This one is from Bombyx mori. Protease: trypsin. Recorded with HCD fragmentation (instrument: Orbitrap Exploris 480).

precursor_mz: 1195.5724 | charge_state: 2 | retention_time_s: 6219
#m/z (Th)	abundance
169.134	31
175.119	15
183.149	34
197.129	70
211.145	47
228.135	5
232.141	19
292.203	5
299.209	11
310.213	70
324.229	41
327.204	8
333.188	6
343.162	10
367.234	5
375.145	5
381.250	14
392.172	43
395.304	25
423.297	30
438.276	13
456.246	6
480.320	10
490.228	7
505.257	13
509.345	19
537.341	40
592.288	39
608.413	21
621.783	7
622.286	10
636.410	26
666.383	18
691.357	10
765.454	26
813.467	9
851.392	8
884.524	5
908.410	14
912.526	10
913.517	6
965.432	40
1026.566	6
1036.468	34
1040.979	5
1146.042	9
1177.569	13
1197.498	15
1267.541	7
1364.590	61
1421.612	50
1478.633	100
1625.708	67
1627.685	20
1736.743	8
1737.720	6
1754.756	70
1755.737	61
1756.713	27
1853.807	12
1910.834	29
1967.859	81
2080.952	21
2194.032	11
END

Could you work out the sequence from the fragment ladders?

A precursor at m/z 1195.5724 with charge 2+ means a neutral mass of 2389.130 Da.

Reading from the C-terminal end, the y series starts at water plus a proton (19.018):
y1 175.119: +156.101 = R
y2 232.141: +57.022 = G
y3 392.172: +160.031 = C(+57.02)
y4 505.257: +113.085 = L/I
y5 592.288: +87.031 = S
y6 691.357: +99.069 = V
y7 851.392: +160.035 = C(+57.02)
y8 908.410: +57.018 = G
y9 965.432: +57.022 = G
y10 1036.468: +71.036 = A
y12 1267.541: +231.073 = possibly A + C(+57.02) (order not shown)
y13 1364.590: +97.049 = P
y14 1421.612: +57.022 = G
y15 1478.633: +57.021 = G
y16 1625.708: +147.075 = F
y17 1754.756: +129.048 = E
y18 1853.807: +99.051 = V
y19 1910.834: +57.027 = G
y20 1967.859: +57.025 = G
y21 2080.952: +113.093 = L/I
y22 2194.032: +113.080 = L/I
Last y ion to whole peptide (MH+): 196.11 = possibly P + V (order not shown)

Start at 1.007 (a proton) and follow the b series from the N-terminus:
b2 197.129: +196.122 = possibly P + V (order not shown)
b3 310.213: +113.084 = L/I
b4 423.297: +113.084 = L/I
b5 480.320: +57.023 = G
b6 537.341: +57.021 = G
b7 636.410: +99.069 = V
b8 765.454: +129.044 = E
b9 912.526: +147.072 = F
b ion 1026.566: +114.040 = maybe N, or G + G

What the steps support is [196.122 Da]LLGGVEFGGP[231.073 Da]AGGC(cam)VSLC(cam)GR; they leave the rest open. L = Leu or Ile.

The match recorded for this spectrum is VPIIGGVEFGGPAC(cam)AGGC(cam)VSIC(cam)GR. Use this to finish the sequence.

VP weighs 196.121, for the gap of 196.122.
AC(cam) weighs 231.068, for the gap of 231.073.
The whole peptide comes to 2389.134 Da, against 2389.130 measured.

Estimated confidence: confident, 99%
Matched peaks: a2 169.134, y1 175.119, int. PI-CO 183.149, b2 197.129, int. PI 211.145, int. IGG 228.135, y2 232.141, b3-H2O 292.203, b3 310.213, int. PII 324.229, int. IGGV 327.204, int. GGVE 343.162, y3-NH3 375.145, int. PIIG 381.250, y3 392.172, a4 395.304, b4 423.297, b5 480.320, y4 505.257, a6 509.345, b6 537.341, y5 592.288, a7 608.413, b7 636.410, y6 691.357, b8 765.454, y7 851.392, a9 884.524, y8 908.410, b9 912.526, y9 965.432, b11 1026.566, y10 1036.468, y21++ 1040.979, y23++ 1146.042, y12 1267.541, y13 1364.590, y14 1421.612, y15 1478.633, y16 1625.708, y17-H2O 1736.743, y17-NH3 1737.720, y17 1754.756, y18 1853.807, y19 1910.834, y20 1967.859, y21 2080.952, y22 2194.032